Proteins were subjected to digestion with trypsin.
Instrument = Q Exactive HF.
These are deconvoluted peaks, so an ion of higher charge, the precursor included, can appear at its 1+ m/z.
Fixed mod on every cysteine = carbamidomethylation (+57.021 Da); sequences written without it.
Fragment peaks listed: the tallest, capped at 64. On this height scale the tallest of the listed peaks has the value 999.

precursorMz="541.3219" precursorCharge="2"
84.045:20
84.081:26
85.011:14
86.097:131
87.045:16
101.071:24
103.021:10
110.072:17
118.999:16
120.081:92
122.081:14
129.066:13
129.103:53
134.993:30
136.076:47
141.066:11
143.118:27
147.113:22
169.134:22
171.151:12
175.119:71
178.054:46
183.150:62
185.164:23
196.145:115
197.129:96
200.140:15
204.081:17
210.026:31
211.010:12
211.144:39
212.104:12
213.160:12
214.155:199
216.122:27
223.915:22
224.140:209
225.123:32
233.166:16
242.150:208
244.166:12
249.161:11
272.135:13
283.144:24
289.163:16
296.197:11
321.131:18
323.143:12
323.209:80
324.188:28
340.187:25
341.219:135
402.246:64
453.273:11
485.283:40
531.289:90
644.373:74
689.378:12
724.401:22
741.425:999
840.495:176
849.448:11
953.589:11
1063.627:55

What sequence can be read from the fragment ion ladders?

Precursor at m/z 541.3219 and 2+, hence neutral mass 1080.629 Da.

y fragments, read from the C-terminus, starting with one water and one proton (19.018):
y1 175.119: +156.101 = R
y2 289.163: +114.044 = N
y3 402.246: +113.083 = L/I
y4 531.289: +129.043 = E
y5 644.373: +113.084 = L/I
y6 741.425: +97.052 = P
y7 840.495: +99.070 = V
Mass difference, last y ion to MH+: 241.14 = a gap consistent with L/I + Q

The b series is read from the N-terminus and starts from a proton (1.007):
b2 242.150: +241.143 = a gap consistent with L/I + Q
b3 341.219: +99.069 = V

Putting the steps together: [gap 241.143]VPLELNR. This is not a full sequence. I and L are not distinguished.

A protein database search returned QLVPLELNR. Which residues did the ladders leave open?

- QL: calculated 241.143, observed 241.143
Calculated mass 1080.629 Da; observed 1080.629 Da.

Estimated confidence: 0.99
Peaks accounted for: immonium E-H2O (84.045); immonium L/I (86.097); a_1 (101.071); internal-VP-CO (169.134); y_1 (175.119); internal-PL-CO (183.150); internal-LV-CO (185.164); internal-VP (197.129); internal-PL (211.144); internal-LV (213.160); a_2 (214.155); b_2-H2O (224.140); b_2-NH3 (225.123); b_2 (242.150); y_2-NH3 (272.135); y_2 (289.163); b_3-H2O (323.209); internal-PLE (340.187); b_3 (341.219); y_3 (402.246); internal-PLEL (453.273); y_4 (531.289); y_5 (644.373); y_6-NH3 (724.401); y_6 (741.425); y_7 (840.495)